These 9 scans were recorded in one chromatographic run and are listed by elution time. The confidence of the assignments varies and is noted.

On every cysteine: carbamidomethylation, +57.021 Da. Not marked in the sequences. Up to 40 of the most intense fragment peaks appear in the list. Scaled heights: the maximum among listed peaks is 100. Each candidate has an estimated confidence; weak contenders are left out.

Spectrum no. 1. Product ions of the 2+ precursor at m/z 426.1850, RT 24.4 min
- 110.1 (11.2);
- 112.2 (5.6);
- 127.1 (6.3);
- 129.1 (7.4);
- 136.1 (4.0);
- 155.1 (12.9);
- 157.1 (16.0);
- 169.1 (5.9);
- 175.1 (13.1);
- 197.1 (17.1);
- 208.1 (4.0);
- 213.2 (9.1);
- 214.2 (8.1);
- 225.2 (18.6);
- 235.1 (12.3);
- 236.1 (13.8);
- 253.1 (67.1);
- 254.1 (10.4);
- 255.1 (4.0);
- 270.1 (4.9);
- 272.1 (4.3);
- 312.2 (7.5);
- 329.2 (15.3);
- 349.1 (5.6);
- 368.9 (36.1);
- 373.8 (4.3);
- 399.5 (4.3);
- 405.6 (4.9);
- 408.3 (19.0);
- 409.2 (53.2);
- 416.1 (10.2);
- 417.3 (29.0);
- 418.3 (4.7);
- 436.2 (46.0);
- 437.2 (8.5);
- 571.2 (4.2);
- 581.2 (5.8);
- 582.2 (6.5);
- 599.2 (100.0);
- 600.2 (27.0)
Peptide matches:
#1 DHYSSSR, 0.99
Error: -1.8 ppm | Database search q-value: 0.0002
Fragment annotation: 599.2 (y5) | 253.1 (b2) | 436.2 (y4) | 368.9 (y6²⁺) | 417.3 (p-H2O²⁺) | 600.2 (y5+i) | 225.2 (a2) | 157.1 (y1-H2O) | 175.1 (y1) | 235.1 (b2-H2O) | 110.1 (H immonium) | 416.1 (b3) | 437.2 (y4+i) | 582.2 (y5-NH3) | 581.2 (y5-H2O) | 349.1 (y3) | 136.1 (Y immonium)

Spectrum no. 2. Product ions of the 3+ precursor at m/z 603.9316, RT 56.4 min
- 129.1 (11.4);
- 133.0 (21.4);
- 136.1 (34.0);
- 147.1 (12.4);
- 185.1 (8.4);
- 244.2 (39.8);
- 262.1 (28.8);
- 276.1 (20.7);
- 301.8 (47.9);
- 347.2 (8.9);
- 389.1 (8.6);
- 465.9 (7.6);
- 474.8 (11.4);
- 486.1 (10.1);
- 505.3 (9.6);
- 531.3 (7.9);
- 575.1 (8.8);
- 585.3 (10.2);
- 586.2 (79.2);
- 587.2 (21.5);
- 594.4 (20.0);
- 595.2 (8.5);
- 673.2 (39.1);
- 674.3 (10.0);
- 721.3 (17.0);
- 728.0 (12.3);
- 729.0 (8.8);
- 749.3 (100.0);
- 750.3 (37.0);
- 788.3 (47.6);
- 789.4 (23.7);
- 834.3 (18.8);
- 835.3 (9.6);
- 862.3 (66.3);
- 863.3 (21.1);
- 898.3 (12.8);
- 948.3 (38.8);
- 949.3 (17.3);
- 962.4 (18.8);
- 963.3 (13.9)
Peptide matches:
#1 RGDAGEYLCDAPQDSR, 0.99
Error: -1.0 ppm | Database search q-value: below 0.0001
Fragment annotation: 749.3 (b7) | 586.2 (b6) | 862.3 (b8) | 301.8 (y5²⁺) | 788.3 (y7) | 673.2 (y6) | 948.3 (y8) | 750.3 (b7+i) | 136.1 (Y immonium) | 262.1 (y2) | 789.4 (y7+i) | 587.2 (b6+i) | 863.3 (b8+i) | 949.3 (y8+i) | 721.3 (a7) | 129.1 (a1) | 474.8 (y8²⁺) | 585.3 (y5-NH3) | 674.3 (y6+i) | 505.3 (y4) | 531.3 (y9²⁺)

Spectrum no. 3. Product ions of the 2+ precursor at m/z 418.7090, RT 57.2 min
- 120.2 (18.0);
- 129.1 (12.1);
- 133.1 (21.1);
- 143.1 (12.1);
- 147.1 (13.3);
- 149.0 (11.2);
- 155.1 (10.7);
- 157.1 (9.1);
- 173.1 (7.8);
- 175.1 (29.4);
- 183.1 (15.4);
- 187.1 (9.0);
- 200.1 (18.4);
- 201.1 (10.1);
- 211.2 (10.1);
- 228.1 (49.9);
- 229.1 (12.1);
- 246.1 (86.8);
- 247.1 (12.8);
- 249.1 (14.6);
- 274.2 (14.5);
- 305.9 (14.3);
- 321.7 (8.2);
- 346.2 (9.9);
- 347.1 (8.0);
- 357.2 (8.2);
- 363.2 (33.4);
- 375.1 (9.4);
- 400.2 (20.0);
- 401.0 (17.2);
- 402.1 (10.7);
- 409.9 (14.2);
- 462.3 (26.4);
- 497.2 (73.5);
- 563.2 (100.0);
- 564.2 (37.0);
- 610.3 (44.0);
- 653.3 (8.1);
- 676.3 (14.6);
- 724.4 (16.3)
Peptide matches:
#1 CLTVGMR, 0.99
Error: -1.2 ppm | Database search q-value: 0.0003
Fragment annotation: 563.2 (y5) | 246.1 (a2) | 564.2 (y5+i) | 363.2 (y3) | 175.1 (y1) | 462.3 (y4) | 133.1 (a1) | 676.3 (y6) | 274.2 (b2) | 409.9 (p-H2O²⁺) | 346.2 (y3-NH3) | 375.1 (b3) | 157.1 (y1-H2O) | 357.2 (b3-H2O) | 173.1 (y3-H2O²⁺)

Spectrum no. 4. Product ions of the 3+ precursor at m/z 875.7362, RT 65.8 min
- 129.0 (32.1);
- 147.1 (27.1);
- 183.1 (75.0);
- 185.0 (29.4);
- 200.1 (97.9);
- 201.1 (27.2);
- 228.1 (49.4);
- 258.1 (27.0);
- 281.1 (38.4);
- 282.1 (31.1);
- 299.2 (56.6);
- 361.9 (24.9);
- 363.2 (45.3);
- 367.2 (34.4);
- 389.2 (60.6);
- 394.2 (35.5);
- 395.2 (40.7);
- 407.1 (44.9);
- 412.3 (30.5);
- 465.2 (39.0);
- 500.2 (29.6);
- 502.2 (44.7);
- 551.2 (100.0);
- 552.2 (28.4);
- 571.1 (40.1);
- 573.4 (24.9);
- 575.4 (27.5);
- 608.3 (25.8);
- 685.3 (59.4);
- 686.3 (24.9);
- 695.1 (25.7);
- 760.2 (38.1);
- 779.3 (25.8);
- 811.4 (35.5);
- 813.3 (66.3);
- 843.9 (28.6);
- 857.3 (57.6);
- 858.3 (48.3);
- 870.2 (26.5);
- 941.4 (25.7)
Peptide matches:
#1 QVALAPCEDEESLQNQQNAHTSR, 0.90
Error: -0.7 ppm | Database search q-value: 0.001
Fragment annotation: 200.1 (a2) | 813.3 (y7) | 685.3 (y6) | 299.2 (b3) | 228.1 (b2) | 363.2 (y3) | 407.1 (y7²⁺) | 395.2 (b4-NH3) | 571.1 (y5) | 465.2 (b5-H2O) | 281.1 (b3-H2O) | 394.2 (b4-H2O) | 412.3 (b4) | 500.2 (y4) | 941.4 (y8) | 686.3 (y6+i)

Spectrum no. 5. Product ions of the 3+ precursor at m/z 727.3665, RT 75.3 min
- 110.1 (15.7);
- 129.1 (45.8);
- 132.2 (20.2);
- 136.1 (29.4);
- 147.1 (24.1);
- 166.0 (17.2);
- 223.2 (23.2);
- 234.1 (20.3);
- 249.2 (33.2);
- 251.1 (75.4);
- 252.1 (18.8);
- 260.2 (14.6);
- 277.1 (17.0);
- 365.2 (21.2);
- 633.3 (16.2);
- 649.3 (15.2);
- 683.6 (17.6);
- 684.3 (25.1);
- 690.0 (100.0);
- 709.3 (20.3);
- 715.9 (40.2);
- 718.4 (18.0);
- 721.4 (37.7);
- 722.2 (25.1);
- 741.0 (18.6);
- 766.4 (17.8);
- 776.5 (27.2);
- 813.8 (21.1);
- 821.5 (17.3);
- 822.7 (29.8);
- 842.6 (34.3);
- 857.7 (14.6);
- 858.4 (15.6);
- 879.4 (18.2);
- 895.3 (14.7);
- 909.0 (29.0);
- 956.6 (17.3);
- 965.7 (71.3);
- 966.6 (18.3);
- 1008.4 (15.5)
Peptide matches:
#1 LHNTYAGASEKETELEFLK, 0.99
Error: -0.9 ppm | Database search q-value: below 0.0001
Fragment annotation: 690.0 (y18³⁺) | 251.1 (b2) | 965.7 (y17²⁺) | 129.1 (y1-H2O) | 721.4 (p-H2O³⁺) | 822.7 (b15²⁺) | 136.1 (Y immonium) | 776.5 (y14²⁺) | 147.1 (y1) | 223.2 (a2) | 365.2 (b3) | 813.8 (b15-H2O²⁺) | 741.0 (y13²⁺) | 879.4 (y7) | 766.4 (b14²⁺) | 956.6 (y17-H2O²⁺) | 633.3 (y10²⁺) | 110.1 (H immonium) | 858.4 (y15²⁺) | 1008.4 (y8) | 649.3 (y5) | 260.2 (y2)

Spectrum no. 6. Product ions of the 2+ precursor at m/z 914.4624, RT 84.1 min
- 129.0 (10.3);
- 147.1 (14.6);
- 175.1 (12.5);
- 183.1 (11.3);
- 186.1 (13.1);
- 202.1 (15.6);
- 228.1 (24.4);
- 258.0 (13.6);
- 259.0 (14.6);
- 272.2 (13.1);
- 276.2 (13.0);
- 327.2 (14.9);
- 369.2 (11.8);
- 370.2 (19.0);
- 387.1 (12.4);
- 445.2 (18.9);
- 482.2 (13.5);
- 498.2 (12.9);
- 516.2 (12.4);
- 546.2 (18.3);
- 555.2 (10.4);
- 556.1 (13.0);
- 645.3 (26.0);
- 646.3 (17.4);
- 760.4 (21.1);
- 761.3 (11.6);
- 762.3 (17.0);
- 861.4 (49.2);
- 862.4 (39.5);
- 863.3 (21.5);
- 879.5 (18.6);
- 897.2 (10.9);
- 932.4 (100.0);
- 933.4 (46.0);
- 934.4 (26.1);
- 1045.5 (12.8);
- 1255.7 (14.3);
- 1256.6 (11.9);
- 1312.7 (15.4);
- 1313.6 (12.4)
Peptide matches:
#1 SNGQEGPLLATDVTGNVR, 0.99
Error: -1.1 ppm | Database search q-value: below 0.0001
Fragment annotation: 932.4 (y9) | 861.4 (y8) | 933.4 (y9+i) | 645.3 (y6) | 760.4 (y7) | 370.2 (y3-H2O or b4-NH3) | 445.2 (y4) | 879.5 (b9-NH3) | 546.2 (y5) | 202.1 (b2) | 1312.7 (y13) | 259.0 (b3) | 1255.7 (y12) | 556.1 (b6-NH3) | 498.2 (b5-H2O) | 1045.5 (y10) | 175.1 (y1) | 1313.6 (y13+i) | 387.1 (b4) | 516.2 (b5) | 1256.6 (y12+i) | 369.2 (b4-H2O) | 761.3 (y7+i) | 555.2 (b6-H2O)

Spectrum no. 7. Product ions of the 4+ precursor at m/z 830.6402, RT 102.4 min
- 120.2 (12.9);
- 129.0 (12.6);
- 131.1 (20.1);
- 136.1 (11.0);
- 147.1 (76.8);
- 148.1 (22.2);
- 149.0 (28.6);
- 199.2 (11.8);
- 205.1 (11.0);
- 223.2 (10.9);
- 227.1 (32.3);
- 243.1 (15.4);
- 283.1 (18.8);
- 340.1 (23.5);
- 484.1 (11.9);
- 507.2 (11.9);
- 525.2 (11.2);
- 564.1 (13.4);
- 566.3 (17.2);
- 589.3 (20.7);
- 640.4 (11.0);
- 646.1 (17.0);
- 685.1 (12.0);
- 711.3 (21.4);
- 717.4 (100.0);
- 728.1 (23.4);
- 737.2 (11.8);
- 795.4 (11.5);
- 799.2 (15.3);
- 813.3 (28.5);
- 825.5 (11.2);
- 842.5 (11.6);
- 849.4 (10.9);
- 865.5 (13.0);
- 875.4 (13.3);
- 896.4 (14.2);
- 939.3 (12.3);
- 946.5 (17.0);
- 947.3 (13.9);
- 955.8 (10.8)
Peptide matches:
#1 ELLEEGPQVQPSSEPEVSSTQEDLFDQSSK, 0.60
Fragment annotation: 147.1 (y1) | 711.3 (y6) | 243.1 (b2) | 896.4 (b8) | 564.1 (y5) | 875.4 (b16²⁺) | 120.2 (F immonium) | 129.0 (y1-H2O) | 939.3 (y8)

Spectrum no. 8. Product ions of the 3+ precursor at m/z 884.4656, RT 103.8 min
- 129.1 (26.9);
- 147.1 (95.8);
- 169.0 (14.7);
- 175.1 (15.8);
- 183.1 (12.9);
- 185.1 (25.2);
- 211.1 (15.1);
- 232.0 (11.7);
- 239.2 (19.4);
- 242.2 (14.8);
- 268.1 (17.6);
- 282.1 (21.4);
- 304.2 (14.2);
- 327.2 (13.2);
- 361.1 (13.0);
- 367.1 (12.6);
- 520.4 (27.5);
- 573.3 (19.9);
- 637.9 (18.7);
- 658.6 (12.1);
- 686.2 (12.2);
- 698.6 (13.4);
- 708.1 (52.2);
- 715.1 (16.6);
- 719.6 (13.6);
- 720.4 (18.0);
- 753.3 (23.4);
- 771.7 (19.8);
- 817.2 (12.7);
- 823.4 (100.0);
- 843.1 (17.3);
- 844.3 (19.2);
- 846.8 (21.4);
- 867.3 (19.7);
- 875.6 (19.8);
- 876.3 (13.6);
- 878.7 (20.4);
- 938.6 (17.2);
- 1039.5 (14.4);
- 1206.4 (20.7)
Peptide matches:
#1 [Acetyl]-AAPLGPVKFWKPGTEGPGVSISEER, 0.90
Error: -0.2 ppm | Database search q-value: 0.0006
Fragment annotation: 823.4 (y23³⁺) | 708.1 (y14²⁺) | 520.4 (y4) | 185.1 (b2) | 753.3 (y21³⁺) | 282.1 (b3) | 846.8 (y24³⁺) | 878.7 (p-H2O³⁺) | 771.7 (y15²⁺) | 720.4 (y6) | 938.6 (y17²⁺) | 175.1 (y1) | 304.2 (y2)

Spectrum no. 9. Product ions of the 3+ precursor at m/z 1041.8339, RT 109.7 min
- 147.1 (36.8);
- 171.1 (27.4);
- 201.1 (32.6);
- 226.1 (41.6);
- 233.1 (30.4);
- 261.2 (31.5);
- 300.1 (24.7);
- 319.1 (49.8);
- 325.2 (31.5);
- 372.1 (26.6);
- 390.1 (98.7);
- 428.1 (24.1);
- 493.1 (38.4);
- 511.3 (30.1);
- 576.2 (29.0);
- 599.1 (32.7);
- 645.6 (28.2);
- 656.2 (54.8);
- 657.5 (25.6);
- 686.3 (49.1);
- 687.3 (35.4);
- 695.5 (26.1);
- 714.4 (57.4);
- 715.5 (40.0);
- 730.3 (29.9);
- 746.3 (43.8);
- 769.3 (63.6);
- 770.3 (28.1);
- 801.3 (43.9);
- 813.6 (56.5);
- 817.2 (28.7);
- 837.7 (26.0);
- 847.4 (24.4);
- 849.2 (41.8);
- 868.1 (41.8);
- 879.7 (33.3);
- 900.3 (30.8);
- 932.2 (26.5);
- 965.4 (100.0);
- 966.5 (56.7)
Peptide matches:
#1 FIEPQVTGECQVAEVAGTAGNPVLYCSAR, 0.90
Error: -0.1 ppm | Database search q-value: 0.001
Fragment annotation: 965.4 (y8) | 390.1 (b3) | 769.3 (y6) | 714.4 (b6) | 966.5 (y8+i) | 656.2 (y5) | 493.1 (y4) | 879.7 (b16²⁺) | 261.2 (b2) | 233.1 (a2) | 730.3 (b13²⁺) | 770.3 (y6+i) | 372.1 (b3-H2O)

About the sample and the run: Derived from Mus musculus. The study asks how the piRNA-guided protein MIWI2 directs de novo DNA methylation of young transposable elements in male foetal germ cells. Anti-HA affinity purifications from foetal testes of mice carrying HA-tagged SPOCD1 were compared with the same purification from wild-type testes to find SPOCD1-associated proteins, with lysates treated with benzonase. Sample details: material: foetal testis; time: embryonic day 16.5; genotype: Spocd1 HA-tagged (Spocd1HA/+); treatment: benzonase; extract: anti-HA immunoprecipitation. The proteins were cleaved with trypsin. Measured on Orbitrap Fusion Lumos (HCD). Fragments were measured at unit resolution, so match them within 0.5 m/z.